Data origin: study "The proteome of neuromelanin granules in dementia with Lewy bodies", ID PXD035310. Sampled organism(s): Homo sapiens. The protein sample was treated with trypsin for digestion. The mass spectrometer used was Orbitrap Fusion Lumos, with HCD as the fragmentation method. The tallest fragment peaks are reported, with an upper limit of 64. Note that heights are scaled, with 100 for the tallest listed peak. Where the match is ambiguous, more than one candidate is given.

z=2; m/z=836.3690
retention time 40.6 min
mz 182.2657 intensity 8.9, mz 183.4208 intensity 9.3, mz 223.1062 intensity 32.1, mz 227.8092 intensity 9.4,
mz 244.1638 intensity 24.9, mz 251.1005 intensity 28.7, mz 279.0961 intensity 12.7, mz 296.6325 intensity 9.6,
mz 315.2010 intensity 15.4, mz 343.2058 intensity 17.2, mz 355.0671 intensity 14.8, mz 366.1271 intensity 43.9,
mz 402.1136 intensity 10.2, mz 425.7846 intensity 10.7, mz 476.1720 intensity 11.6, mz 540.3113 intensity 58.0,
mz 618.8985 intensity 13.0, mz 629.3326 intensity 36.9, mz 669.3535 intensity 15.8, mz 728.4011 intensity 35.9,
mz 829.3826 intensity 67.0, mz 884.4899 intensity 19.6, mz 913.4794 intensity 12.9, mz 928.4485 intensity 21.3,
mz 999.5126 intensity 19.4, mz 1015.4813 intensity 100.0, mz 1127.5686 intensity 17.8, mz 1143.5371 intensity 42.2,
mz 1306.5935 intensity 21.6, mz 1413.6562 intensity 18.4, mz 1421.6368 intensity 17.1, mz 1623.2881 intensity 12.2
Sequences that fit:
  SYDYQSVC[+57.0215]EPGAAPK - firm, 99%
PTMs: carbamidomethylation on C8 | Calculated mass: 1670.7246 Da | Error: -0.7 ppm | Explained intensity: 64% | Backbone bonds with an ion: 10 of 14 | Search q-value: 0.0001 | Neutral mass: 1670.723 Da | Residues whose order the peaks leave open: S1-Y2, P10-A12, P14-K15
Identified fragments:
y2	244.1638
y3	315.2010
y6	540.3113
y7	669.3535
y8	829.3826
y9	928.4485
y10	1015.4813
y11	1143.5371
y12	1306.5935
y13	1421.6368
b2	251.1005
b3	366.1271
a2	223.1062
int YD	279.0961